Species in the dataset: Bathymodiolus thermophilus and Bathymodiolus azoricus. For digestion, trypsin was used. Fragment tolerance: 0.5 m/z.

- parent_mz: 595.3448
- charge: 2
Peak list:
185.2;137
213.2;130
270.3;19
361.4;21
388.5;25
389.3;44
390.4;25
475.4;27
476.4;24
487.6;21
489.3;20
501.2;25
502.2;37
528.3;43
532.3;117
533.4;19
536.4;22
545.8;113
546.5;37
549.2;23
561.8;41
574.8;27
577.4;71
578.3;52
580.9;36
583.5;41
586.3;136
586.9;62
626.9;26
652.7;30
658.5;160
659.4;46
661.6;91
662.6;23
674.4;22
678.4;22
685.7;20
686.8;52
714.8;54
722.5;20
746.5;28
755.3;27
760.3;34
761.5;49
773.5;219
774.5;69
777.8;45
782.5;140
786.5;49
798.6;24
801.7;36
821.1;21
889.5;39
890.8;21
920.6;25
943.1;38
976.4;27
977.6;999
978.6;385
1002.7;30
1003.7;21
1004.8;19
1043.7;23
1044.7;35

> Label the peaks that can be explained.
y3 at 361.4; y6 at 658.5; y7 at 773.5; y8 at 920.6; y9 at 977.6; y9^2+ at 489.3; y10^2+ at 545.8; b2 at 213.2; b3 at 270.3; b5 at 532.3; b10 at 1043.7; a2 at 185.2; a4 at 389.3; precursor-18^2+ at 586.3; b5 isotope at 533.4; y6 isotope at 659.4; y7 isotope at 774.5; y9 isotope at 978.6

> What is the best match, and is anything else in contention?
VIGFDPSITIK, very strong, 99%

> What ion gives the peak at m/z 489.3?
m/z 489.3, ion y9^2+, the last 9 residues (GFDPSITIK), charge 2+.

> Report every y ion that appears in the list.
y3, y6, y7, y8, y9 and y10.

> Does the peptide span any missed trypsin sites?
It has none.